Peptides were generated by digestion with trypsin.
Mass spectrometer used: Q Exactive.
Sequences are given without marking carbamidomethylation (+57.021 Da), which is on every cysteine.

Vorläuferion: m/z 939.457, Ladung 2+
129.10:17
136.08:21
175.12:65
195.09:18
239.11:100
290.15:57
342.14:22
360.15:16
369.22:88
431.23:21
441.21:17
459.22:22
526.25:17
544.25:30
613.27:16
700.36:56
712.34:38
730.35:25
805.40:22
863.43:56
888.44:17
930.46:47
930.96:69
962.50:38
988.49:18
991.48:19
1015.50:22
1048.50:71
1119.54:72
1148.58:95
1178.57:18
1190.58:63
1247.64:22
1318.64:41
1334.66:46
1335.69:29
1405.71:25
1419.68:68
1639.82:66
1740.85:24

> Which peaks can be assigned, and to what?
y1 175.12 | y2 290.15 | y6 700.36 | y7 863.43 | y8 962.50 | y9 1148.58 | y10 1247.64 | y11 1334.66 | y12 1405.71 | y14 1639.82 | y15 1740.85 | b2 239.11 | b5 544.25 | b7 730.35 | b9 1015.50 | b10 1178.57 | b5-H2O 526.25 | b6-H2O 613.27 | b7-H2O 712.34 | precursor-H2O++ 930.46 | precursor-NH3++ 930.96 | immonium Y 136.08

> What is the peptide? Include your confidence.
HTSFASVWVYPVVDDR
Match confidence: 90%

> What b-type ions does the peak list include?
b2, b5, b7, b9 and b10.

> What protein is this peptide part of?
Peptide chain release factor 2 (prfB, A0A9W6LQA9, Methylocystis echinoides), residues 158 to 173; it is shared, with other genes numbering 1.

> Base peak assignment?
That peak, m/z 239.11, is b2: the first 2 residues (HT), charge 1+.

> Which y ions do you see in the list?
y1, y2, y6, y7, y8, y9, y10, y11, y12, y14 and y15.